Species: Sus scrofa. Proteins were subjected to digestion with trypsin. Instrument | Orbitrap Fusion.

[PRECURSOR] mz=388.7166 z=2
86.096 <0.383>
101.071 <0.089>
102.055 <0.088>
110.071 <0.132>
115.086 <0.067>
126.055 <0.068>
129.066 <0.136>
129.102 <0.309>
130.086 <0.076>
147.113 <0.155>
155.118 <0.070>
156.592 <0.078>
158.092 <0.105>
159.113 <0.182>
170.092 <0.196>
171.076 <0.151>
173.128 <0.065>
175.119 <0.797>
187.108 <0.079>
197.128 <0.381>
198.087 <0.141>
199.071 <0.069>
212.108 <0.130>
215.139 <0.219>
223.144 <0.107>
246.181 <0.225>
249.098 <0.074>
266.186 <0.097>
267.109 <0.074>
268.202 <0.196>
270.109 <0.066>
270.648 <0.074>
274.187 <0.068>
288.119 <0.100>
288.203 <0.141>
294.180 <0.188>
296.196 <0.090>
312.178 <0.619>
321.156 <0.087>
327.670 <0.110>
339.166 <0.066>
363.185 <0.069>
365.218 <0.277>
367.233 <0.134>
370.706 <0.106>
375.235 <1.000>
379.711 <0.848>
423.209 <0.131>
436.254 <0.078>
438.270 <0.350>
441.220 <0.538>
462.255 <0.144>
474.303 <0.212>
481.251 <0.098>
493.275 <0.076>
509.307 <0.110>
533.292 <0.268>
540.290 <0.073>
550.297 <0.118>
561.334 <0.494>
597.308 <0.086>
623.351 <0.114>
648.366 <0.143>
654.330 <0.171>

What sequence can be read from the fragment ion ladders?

Precursor: m/z 388.7166; charge: 2+; neutral mass: 775.419 Da.

Start at 19.018 (water plus a proton) and follow the y series from the C-terminus:
y1 175.119: +156.101 = R
y2 288.203: +113.084 = L/I
y3 375.235: +87.032 = S
y4 474.303: +99.068 = V
y5 561.334: +87.031 = S
y6 648.366: +87.032 = S
The gap from the last y ion to the whole peptide (MH+) is 128.06, which corresponds to Q

The match is the peptide QSSVSLR. Its calculated mass is 775.419 Da. Telling L from I takes more than these masses.

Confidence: near certain, 99%
Fragment assignments: imm L/I at 86.096 | a(1) at 101.071 | y(1)-NH3 at 158.092 | y(1) at 175.119 | b(2)-H2O at 198.087 | b(2)-NH3 at 199.071 | y(2) at 288.203 | y(3) at 375.235 | precursor-H2O++ at 379.711 | y(4) at 474.303 | y(5) at 561.334 | y(6) at 648.366